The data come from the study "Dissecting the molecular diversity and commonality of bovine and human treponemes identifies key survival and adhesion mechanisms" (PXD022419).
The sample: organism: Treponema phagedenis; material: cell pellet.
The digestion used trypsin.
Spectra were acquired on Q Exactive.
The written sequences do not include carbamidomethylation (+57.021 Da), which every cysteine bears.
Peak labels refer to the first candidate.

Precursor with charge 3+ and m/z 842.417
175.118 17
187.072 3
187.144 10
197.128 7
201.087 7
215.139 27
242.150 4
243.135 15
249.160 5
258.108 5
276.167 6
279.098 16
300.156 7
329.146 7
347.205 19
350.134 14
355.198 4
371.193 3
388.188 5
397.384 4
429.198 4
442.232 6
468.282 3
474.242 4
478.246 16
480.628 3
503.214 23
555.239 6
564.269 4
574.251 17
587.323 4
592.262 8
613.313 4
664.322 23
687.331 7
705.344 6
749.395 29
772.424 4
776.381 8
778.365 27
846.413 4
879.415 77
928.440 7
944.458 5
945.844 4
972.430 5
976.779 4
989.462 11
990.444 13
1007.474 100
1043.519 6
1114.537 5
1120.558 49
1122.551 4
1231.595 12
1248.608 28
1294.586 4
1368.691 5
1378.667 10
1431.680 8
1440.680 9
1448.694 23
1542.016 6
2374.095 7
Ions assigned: 175.118 (y1 +R); 276.167 (y2 +T); 347.205 (y3 +A); 478.246 (y4 +M); 664.322 (y5 +W); 778.365 (y6 +N); 879.415 (y7 +T); 1007.474 (y8 +Q); 1120.558 (y9 +L); 1248.608 (y10 +Q); 1448.694 (y12 +AE); 243.135 (b2 +EL); 592.262 (b5 +YDA); 705.344 (b6 +L); 776.381 (b7 +A); 989.462 (y8-H2O); 990.444 (y8-NH3); 1231.595 (y10-NH3); 1431.680 (y12-NH3); 388.188 (b3-H2O); 503.214 (b4-H2O); 574.251 (b5-H2O); 687.331 (b6-H2O); 215.139 (a2); 564.269 (a5); 187.072 (internal DA); 201.087 (internal AE); 242.150 (internal QL); 258.108 (internal EQ); 279.098 (internal YD); 300.156 (internal DAL); 329.146 (internal AEQ); 350.134 (internal YDA); 371.193 (internal EQL); 442.232 (internal IAEQ)
Leading candidate: ELYDALASTIAEQLQTNWMATR (near certain)
Elemental formula: C110H173N29O37S
Calculated mass: 2524.2268 Da
Share of listed intensity explained: 78%
Precursor neutral mass: 2524.229 Da
Order taken from the database: E1-L2, Y3-A5, S8-I10, A11-E12